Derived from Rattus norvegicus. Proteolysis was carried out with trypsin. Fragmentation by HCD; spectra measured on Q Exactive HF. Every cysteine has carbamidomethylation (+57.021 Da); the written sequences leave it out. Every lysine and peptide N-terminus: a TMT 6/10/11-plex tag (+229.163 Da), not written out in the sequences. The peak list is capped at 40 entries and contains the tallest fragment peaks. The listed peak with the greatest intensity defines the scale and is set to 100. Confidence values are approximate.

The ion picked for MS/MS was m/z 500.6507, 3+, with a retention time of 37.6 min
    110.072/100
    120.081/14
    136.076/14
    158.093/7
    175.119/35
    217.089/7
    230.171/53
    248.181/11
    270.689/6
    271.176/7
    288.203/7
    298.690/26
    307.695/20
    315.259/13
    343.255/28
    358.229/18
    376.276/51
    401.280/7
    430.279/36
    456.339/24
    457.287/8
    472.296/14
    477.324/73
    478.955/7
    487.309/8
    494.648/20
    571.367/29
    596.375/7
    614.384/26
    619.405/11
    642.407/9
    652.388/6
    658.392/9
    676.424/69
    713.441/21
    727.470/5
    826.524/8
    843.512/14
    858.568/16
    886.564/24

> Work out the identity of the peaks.
376.28: y1 +K, 477.32: y2 +T, 614.38: y3 +H, 307.70: y3^2, 727.47: y4 +L, 343.26: b1 +I, 456.34: b2 +L, 619.41: b3 +Y, 676.42: b4 +G, 886.56: b6 +PL, 596.38: y3-H2O, 298.69: y3-H2O^2, 315.26: a1, 858.57: a6, 494.65: precursor-H2O^3, 110.07: immonium H, 136.08: immonium Y, 230.17: tag ion

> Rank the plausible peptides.
ILYGPLHTK, probability 0.99

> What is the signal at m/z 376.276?
The ion y1 gives the peak at m/z 376.276; it corresponds to the last residue (K), charge 1+.